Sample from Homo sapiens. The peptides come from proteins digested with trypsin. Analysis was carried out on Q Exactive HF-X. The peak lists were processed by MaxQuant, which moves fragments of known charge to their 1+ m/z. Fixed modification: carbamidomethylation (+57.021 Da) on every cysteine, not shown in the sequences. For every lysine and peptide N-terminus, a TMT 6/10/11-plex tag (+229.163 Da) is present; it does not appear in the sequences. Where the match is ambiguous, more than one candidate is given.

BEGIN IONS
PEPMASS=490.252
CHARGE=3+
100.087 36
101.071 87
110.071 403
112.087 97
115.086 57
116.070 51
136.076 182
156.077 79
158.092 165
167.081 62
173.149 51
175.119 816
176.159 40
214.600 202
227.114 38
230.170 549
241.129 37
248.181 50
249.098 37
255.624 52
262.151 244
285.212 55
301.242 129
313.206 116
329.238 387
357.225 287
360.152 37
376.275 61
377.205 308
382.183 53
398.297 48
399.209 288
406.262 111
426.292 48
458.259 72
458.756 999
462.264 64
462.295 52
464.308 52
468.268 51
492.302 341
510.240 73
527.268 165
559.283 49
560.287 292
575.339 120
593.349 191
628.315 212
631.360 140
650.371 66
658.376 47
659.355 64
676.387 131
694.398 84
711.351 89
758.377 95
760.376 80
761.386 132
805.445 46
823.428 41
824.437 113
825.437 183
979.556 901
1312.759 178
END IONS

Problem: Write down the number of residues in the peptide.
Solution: Residue count: 10.

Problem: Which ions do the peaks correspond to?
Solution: 175.12 [y(1)]; 262.15 [y(2)]; 399.21 [y(3)]; 527.27 [y(4)]; 628.32 [y(5)]; 329.24 [b(1)]; 492.30 [b(2)]; 593.35 [b(3)]; 694.40 [b(4)]; 158.09 [y(1)-NH3]; 382.18 [y(3)-NH3]; 510.24 [y(4)-NH3]; 255.62 [y(4)-NH3 2+]; 711.35 [y(6)-CH4SO]; 575.34 [b(3)-H2O]; 676.39 [b(4)-H2O]; 823.43 [b(5)-H2O]; 301.24 [a(1)]; 464.31 [a(2)]; 101.07 [Q immonium]; 110.07 [H immonium]; 112.09 [R-NH3 immonium]; 136.08 [Y immonium]; 230.17 [cleaved tag]

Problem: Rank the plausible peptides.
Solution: VYTTM(ox)TQHSR
Estimated confidence: near certain
Runners-up: none

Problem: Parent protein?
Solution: Protein AHNAK2 (AHNAK2, Q8IVF2), residues 5534 to 5543.

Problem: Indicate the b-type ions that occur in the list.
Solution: b1, b2, b3 and b4.